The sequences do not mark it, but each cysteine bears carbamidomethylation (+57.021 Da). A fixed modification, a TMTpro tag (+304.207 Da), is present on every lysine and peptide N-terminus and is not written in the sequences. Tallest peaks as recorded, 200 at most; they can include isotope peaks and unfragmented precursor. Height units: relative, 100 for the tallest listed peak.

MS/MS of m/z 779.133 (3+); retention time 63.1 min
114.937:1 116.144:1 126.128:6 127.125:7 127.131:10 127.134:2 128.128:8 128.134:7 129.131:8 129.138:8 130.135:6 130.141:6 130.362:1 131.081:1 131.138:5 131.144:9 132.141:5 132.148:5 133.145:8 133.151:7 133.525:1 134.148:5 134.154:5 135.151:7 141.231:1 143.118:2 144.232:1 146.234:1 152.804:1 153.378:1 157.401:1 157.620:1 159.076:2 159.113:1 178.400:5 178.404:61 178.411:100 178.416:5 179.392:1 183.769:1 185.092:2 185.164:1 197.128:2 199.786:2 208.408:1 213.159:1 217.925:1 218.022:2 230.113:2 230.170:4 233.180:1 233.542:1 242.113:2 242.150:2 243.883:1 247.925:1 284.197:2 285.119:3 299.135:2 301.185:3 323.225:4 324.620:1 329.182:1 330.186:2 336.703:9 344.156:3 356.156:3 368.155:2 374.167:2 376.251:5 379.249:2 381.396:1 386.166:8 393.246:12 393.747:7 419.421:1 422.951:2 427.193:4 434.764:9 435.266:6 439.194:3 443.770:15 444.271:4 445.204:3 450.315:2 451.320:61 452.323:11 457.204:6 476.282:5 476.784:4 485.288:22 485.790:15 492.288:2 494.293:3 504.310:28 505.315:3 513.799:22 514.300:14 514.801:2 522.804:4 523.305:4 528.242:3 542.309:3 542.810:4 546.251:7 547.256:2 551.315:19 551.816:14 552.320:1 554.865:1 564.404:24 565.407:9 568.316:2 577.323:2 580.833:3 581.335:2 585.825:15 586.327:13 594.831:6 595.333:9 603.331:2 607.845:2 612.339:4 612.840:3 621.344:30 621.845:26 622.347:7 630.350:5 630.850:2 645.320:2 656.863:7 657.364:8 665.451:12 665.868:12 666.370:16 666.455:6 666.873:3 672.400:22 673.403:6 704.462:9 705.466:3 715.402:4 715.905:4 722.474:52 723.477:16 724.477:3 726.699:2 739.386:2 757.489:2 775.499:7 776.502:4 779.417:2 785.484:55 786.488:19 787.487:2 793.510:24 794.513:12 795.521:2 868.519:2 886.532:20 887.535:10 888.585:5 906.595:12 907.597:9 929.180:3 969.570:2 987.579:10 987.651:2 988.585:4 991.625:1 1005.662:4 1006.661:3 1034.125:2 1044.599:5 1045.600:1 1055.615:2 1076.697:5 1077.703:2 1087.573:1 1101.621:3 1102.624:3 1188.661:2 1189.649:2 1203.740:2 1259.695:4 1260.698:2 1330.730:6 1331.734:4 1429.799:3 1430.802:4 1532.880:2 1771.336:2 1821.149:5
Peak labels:
451.320  y1 +K
564.404  y2 +I
665.451  y3 +T
722.474  y4 +G
793.510  y5 +A
906.595  y6 +L
1005.662  y7 +V
1076.697  y8 +A
376.251  b1 +A
504.310  b2 +Q
672.400  b4 +PA
785.484  b5 +I
886.532  b6 +T
987.579  b7 +T
1044.599  b8 +G
1101.621  b9 +G
1188.661  b10 +S
1259.695  b11 +A
1330.730  b12 +A
1429.799  b13 +V
704.462  y4-H2O
775.499  y5-H2O
888.585  y6-H2O
987.651  y7-H2O
868.519  b6-H2O
969.570  b7-H2O
757.489  a5
131.081  TG-CO internal
159.076  TG internal
185.164  VL-CO internal
213.159  VL internal
230.113  SAA internal
242.150  AAV internal
284.197  AVL internal
329.182  SAAV internal
126.128  reporter ion
127.125  reporter ion
127.131  reporter ion
127.134  reporter ion
128.128  reporter ion
128.134  reporter ion
129.131  reporter ion
129.138  reporter ion
130.135  reporter ion
130.141  reporter ion
131.138  reporter ion
131.144  reporter ion
132.141  reporter ion
132.148  reporter ion
133.145  reporter ion
133.151  reporter ion
134.148  reporter ion
134.154  reporter ion
135.151  reporter ion
452.323  y1 isotope
505.315  b2 isotope
565.407  y2 isotope
666.455  y3 isotope
673.403  b4 isotope
705.466  y4-H2O isotope
723.477  y4 isotope
724.477  y4 2nd isotope
776.502  y5-H2O isotope
786.488  b5 isotope
787.487  b5 2nd isotope
794.513  y5 isotope
795.521  y5 2nd isotope
887.535  b6 isotope
907.597  y6 isotope
988.585  b7 isotope
1006.661  y7 isotope
1045.600  b8 isotope
1077.703  y8 isotope
1102.624  b9 isotope
1260.698  b11 isotope
1331.734  b12 isotope
1430.802  b13 isotope
Top hit: AQPAITTGGSAAVLAGTIK, confident
Cleavages seen: 17 of 18; Organism: Homo sapiens; Neutral mass: 2334.377 Da; Order not fixed by the main ion series: P3-A4

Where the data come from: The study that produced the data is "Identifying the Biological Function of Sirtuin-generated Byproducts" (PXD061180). organism=Homo sapiens. Experimental condition: strain: HCT116; material: cell lysate; extract: soluble fraction after 48-58 °C heat gradient; multiplexed treatments: water control, O-acetyl-ADP-ribose, ADP-ribose, nicotinamide, NAD, AMP (1 mM each). Digestion was done with trypsin. Acquisition details: instrument Orbitrap Fusion Lumos, fragmentation HCD.